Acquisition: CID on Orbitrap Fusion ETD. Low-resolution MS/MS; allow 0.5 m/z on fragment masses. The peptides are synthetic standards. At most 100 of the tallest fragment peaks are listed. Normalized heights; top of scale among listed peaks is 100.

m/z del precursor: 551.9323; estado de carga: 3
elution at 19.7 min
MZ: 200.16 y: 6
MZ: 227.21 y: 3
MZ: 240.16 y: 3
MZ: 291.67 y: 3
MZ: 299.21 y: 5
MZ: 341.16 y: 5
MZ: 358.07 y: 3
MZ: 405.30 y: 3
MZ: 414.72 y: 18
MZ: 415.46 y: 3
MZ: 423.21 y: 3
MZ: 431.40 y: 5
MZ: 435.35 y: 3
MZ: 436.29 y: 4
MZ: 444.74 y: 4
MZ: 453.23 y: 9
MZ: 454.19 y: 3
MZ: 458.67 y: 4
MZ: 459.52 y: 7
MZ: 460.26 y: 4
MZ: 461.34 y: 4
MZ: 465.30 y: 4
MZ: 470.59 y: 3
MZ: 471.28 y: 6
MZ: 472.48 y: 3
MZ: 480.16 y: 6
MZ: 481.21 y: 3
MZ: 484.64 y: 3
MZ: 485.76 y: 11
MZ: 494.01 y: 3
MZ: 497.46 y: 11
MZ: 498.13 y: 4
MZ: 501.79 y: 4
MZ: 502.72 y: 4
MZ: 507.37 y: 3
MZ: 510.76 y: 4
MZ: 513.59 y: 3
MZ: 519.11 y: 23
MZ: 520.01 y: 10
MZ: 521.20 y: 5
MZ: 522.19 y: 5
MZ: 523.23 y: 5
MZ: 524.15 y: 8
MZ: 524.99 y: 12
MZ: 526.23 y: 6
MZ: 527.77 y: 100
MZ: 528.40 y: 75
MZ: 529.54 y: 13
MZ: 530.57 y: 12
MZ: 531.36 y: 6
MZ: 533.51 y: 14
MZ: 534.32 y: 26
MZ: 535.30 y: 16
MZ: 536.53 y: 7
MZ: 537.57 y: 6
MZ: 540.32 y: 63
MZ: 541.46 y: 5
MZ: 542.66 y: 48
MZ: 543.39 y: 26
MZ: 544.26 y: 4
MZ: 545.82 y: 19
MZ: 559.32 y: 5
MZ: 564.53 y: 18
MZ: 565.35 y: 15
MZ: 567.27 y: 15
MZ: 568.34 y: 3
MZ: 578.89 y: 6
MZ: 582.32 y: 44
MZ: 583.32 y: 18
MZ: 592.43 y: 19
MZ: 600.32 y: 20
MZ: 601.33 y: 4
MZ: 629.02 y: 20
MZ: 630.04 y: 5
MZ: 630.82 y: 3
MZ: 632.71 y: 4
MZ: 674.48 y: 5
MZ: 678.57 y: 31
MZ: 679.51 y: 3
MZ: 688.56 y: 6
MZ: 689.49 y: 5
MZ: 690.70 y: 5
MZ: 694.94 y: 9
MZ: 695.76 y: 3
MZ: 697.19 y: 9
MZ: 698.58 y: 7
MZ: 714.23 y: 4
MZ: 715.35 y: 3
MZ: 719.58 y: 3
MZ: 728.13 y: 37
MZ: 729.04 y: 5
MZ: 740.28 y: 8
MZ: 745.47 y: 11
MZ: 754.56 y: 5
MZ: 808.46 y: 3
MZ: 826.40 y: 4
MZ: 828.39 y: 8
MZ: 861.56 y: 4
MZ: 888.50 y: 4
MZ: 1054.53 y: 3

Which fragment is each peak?
ion	m/z
y7^2	414.72
y3	423.21
b4-18	453.23
b4	471.28
y9^2	527.77
y5	567.27
y5 13C	568.34
b5-18	582.32
b5-18 13C	583.32
y10^2	592.43
b5	600.32
b5 13C	601.33
b6 or y6-17	697.19
b13-18^2	745.47
b7	826.40
y7	828.39
y9	1054.53

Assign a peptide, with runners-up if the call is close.
  EKNVEPENM[Oxidation]SGYIK (high, 99%)